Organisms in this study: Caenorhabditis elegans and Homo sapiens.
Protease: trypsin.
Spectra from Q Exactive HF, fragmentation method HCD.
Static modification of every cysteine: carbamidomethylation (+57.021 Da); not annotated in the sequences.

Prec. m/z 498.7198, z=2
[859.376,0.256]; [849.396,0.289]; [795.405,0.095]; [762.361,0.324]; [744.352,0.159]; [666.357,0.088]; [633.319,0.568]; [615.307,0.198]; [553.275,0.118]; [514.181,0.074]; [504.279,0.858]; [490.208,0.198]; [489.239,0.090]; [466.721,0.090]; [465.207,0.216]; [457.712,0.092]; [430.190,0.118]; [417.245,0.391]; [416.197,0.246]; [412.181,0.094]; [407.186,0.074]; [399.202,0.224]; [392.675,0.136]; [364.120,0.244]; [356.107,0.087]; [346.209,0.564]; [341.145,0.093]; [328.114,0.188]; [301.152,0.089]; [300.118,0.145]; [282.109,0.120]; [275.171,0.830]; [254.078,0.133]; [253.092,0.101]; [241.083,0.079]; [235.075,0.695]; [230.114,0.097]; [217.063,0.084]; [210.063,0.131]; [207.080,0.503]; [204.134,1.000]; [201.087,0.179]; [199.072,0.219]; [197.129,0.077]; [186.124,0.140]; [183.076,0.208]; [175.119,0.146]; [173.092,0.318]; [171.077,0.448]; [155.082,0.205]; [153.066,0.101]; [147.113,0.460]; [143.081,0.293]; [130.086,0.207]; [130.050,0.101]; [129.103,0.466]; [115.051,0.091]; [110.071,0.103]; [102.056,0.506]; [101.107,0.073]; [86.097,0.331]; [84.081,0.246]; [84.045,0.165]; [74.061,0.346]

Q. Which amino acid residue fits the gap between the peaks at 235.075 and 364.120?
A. The spacing comes out at 129.045. That corresponds to glutamine (Q) with deamidation, residue mass 129.043.

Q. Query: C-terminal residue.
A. Lysine (K)

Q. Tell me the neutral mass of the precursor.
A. Neutral mass = 2 × (m/z − 1.00728) = 995.425 Da.

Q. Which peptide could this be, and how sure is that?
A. M[Oxidation]SQ[Deamidated]DDKQK (prob. 99%)

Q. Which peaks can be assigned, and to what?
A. 84.045 is Q-NH3 immonium, 84.081 is K-NH3 immonium, 101.107 is K immonium, 129.103 is y1-H2O, 130.086 is y1-NH3, 147.113 is y1, 171.077 is b2-CH4SO, 207.080 is a2, 217.063 is b2-H2O, 235.075 is b2, 275.171 is y2, 300.118 is b3-CH4SO, 364.120 is b3, 416.197 is y7-H2O(2+), 466.721 is p-CH4SO(2+), 490.208 is p-NH3(2+), 615.307 is y5-H2O, 633.319 is y5, 744.352 is y6-H2O, 762.361 is y6, 849.396 is y7

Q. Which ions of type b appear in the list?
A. b2 and b3.

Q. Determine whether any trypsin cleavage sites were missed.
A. The peptide has 1, after K6.